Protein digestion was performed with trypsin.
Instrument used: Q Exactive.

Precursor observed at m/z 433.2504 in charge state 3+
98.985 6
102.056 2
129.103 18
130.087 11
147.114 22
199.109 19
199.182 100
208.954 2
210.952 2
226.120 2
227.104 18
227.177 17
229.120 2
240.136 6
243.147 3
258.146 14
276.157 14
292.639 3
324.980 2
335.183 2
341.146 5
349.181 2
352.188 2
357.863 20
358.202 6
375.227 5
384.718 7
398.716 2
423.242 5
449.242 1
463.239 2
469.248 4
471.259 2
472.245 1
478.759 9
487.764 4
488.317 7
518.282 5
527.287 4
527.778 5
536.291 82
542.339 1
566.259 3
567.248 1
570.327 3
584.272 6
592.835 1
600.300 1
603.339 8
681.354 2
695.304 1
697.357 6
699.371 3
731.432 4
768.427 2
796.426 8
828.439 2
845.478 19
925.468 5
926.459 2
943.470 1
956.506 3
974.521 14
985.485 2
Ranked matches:
- LIPENKDLVEK	near certain, 99%
Calculated monoisotopic mass: 1296.7289 Da | Precursor mass error: +0.3 ppm | Intensity explained: 83% | Backbone bonds with an ion: 9 of 10 | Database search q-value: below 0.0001
Annotation: {"147.114": "y1", "276.157": "y2", "375.227": "y3", "603.339": "y5", "731.432": "y6", "845.478": "y7", "423.242": "y7++", "974.521": "y8", "487.764": "y8++", "536.291": "y9++", "357.863": "y9+++", "592.835": "y10++", "227.177": "b2", "129.103": "y1-H2O", "130.087": "y1-NH3", "258.146": "y2-H2O", "358.202": "y3-NH3", "956.506": "y8-H2O", "478.759": "y8-H2O++", "527.287": "y9-H2O++", "527.778": "y9-NH3++", "199.182": "a2", "199.109": "internal-PE-CO", "227.104": "internal-PE", "229.120": "internal-DL", "243.147": "internal-NK", "341.146": "internal-PEN", "471.259": "internal-NKDL", "584.272": "internal-PENKD", "697.357": "internal-PENKDL", "102.056": "imm E"}